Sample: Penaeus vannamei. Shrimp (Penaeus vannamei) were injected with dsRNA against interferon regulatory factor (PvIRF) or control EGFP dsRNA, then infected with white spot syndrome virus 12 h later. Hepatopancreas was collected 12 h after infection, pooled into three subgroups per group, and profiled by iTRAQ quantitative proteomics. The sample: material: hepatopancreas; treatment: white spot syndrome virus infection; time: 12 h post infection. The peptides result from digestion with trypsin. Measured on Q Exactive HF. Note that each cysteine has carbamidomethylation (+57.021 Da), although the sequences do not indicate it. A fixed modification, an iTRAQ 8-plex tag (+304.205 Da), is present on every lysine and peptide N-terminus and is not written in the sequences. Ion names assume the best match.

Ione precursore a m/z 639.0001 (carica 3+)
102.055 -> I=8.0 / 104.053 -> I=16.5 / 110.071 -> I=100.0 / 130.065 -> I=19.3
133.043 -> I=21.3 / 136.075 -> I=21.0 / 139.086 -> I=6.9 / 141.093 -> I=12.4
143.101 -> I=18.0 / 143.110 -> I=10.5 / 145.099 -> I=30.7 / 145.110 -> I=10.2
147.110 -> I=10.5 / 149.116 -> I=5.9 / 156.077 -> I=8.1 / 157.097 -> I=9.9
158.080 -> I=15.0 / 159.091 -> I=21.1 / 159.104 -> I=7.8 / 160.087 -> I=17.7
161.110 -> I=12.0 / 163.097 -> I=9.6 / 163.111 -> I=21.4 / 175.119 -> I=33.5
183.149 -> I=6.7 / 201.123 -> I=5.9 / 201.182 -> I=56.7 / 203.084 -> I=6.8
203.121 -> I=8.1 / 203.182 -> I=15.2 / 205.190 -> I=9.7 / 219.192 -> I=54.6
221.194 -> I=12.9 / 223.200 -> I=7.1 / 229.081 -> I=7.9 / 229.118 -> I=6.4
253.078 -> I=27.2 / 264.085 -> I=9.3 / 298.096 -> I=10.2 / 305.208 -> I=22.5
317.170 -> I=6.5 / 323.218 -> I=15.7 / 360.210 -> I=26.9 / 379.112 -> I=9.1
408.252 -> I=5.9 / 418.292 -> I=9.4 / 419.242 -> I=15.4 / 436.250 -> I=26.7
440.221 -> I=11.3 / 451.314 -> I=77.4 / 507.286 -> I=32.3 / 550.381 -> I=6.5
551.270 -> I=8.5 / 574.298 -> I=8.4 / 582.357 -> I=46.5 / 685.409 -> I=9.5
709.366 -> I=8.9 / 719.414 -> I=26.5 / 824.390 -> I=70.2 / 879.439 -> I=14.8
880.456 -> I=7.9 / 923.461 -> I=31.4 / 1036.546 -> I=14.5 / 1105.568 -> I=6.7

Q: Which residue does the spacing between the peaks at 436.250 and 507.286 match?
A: With a residue mass of 71.037, alanine (A) matches the gap of 71.036.

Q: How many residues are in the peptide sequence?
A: Peptide length = 11 residues.

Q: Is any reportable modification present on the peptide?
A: None to report.

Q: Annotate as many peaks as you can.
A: y1 = 451.314; y2 = 582.357; y3 = 719.414; y3^2 = 360.210; y4 = 879.439; y4^2 = 440.221; b1 = 436.250; b2 = 507.286; b4 = 709.366; b5 = 824.390; b6 = 923.461; b7 = 1036.546; a1 = 408.252; int. AM = 203.084; int. CH = 298.096; imm M = 104.053; imm H = 110.071; imm C(cam) = 133.043

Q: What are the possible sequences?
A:
* MAMADVLCHMK - 99%

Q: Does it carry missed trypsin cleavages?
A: Zero.